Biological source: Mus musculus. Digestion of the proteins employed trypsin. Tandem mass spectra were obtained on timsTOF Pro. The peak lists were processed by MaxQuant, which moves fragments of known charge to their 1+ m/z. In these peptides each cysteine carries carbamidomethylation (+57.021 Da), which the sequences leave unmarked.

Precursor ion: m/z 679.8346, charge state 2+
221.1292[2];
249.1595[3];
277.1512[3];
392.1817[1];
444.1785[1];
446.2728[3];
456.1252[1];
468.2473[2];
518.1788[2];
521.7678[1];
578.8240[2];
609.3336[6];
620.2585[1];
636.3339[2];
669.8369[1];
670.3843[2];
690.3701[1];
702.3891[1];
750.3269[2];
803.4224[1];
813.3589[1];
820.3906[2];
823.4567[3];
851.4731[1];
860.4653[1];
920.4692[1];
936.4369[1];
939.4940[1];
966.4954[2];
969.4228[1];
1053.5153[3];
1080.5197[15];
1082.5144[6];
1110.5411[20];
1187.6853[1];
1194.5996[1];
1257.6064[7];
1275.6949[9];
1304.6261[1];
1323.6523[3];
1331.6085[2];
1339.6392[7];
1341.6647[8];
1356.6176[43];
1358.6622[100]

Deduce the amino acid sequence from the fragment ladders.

Given a precursor m/z of 679.8346 and a charge of 2+, the neutral mass equals 1357.655 Da.

Starting from water plus a proton (19.018), the y series reads from the C-terminus:
y? 446.2728: +427.2550 = a gap, not read here
y? 609.3336: +163.0608 = Y
y? 823.4567: +214.1231 = a gap that may be L/I + T (this step gives no order)
y? 1053.5153: +230.0586 = perhaps D + D
y? 1110.5411: +57.0258 = G
y? 1257.6064: +147.0653 = F
From the final y ion to the whole peptide (MH+): 101.06 = T

Combined: TFG<230.0586><214.1231>Y<427.2550>. These steps give only the mass of each gap.

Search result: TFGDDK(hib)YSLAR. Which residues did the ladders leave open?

DD weighs 230.054, for the gap of 230.0586.
K(hib) weighs 214.132, for the gap of 214.1231.
SLAR weighs 427.254, for the gap of 427.2550.
The peptide's calculated mass is 1357.651 Da.

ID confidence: probable
Matched peaks:
1358.6622 → parent
1110.5411 → y9
1257.6064 → y10
609.3336 → y5
446.2728 → y4
1053.5153 → y8
823.4567 → y6
750.3269 → b6
518.1788 → b5-H2O
221.1292 → a2
920.4692 → y7-H2O